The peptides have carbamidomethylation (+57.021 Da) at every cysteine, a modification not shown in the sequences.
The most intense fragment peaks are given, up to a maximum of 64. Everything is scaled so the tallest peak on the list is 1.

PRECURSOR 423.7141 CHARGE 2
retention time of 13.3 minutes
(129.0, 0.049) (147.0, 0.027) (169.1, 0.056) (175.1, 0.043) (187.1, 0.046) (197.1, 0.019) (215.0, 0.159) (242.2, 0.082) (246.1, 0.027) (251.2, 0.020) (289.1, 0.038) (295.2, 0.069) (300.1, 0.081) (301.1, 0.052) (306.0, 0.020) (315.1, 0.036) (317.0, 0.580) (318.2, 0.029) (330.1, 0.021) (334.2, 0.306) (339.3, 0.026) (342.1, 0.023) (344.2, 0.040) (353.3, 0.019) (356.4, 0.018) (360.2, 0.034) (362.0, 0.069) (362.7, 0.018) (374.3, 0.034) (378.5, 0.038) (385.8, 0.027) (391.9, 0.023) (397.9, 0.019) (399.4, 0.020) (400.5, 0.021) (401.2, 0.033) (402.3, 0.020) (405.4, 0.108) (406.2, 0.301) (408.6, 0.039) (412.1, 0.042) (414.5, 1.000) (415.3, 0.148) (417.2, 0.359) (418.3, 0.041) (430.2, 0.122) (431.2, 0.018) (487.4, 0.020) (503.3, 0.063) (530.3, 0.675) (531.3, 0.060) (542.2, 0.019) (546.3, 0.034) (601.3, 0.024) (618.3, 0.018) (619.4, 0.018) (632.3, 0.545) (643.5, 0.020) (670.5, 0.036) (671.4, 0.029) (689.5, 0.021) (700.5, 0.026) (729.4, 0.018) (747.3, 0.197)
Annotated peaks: {"147.0": "y1 +K", "246.1": "y2 +V", "503.3": "y4 +EQ", "632.3": "y5 +E", "317.0": "y5 2+", "747.3": "y6 +D", "215.0": "b2 +VD", "344.2": "b3 +E", "601.3": "b5 +EQ", "700.5": "b6 +V", "129.0": "y1-H2O", "187.1": "a2", "414.5": "precursor-H2O 2+"}
Leading candidate: VDEEQVK [0.98]
PTMs: none; Calculated mass: 845.4131 Da; Precursor error: +0.7 ppm; Share of listed intensity explained: 45%; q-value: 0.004; Protein: Chaperone protein DnaK (dnaK, P17820); Species: Bacillus subtilis; Measured neutral mass: 845.414 Da; Order not fixed by the main ion series: E4-Q5

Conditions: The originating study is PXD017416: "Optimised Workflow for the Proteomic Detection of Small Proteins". Organism(s): Bacillus subtilis subsp. subtilis str. 168. Sample details: strain: 168 trp+; material: cells; extract: trypsin digest; method: LTQ Orbitrap Elite, CID. Cleavage enzyme: trypsin. The method of fragmentation was CID. Fragments were measured at unit resolution, so match them within 0.5 m/z.